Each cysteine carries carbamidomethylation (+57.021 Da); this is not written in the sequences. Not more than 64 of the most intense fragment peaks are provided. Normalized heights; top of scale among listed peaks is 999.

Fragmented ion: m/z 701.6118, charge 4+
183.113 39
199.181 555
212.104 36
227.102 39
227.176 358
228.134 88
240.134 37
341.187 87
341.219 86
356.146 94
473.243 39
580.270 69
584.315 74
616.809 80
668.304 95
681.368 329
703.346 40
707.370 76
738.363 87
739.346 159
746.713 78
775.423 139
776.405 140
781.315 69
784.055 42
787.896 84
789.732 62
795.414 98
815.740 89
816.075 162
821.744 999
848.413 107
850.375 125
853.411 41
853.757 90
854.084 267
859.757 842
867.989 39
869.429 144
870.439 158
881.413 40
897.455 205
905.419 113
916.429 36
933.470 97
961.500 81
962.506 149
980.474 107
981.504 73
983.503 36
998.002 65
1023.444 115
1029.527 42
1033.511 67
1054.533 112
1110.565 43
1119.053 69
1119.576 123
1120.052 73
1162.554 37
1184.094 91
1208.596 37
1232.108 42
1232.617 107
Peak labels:
m/z 905.419: y7
m/z 1033.511: y8
m/z 1162.554: y9
m/z 738.363: y12++
m/z 787.896: y13++
m/z 869.429: y14++
m/z 933.470: y15++
m/z 998.002: y16++
m/z 1054.533: y17++
m/z 1119.053: y18++
m/z 1232.108: y20++
m/z 821.744: y20+++
m/z 859.757: y21+++
m/z 897.455: y22+++
m/z 227.176: b2
m/z 341.219: b3
m/z 1110.565: y18-NH3++
m/z 199.181: a2
m/z 212.104: NP internal
m/z 227.102: PE internal
m/z 228.134: LN internal
m/z 356.146: PEE internal
m/z 1232.617: y20++ isotope
Interpretation: ILNPEEIEKYVAEIEKEKEENEK [99%]
Precursor error: +0.2 ppm
Matched intensity: 53%
Organism: Homo sapiens
Neutral mass: 2802.418 Da
Residues whose order the peaks leave open: P4-E5, A12-I14, E17-K23

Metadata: The material is from Homo sapiens. The study assesses the reproducibility of HAMMOC (hydroxy acid modified metal oxide chromatography) phosphopeptide enrichment combined with single-shot label-free LC-MS/MS. Tryptic digests of the colorectal cancer cell line HCT116 (500 µg peptide input) were enriched in replicate and each enrichment was injected twice. Conditions of this sample: strain: HCT116; material: cultured cells; health: colorectal cancer; extract: HAMMOC TiO2 phosphopeptide enrichment; method: single-shot label-free LC-MS/MS, Q Exactive; peptide input: 500 µg. Digestion protease: trypsin. Frag. method: HCD.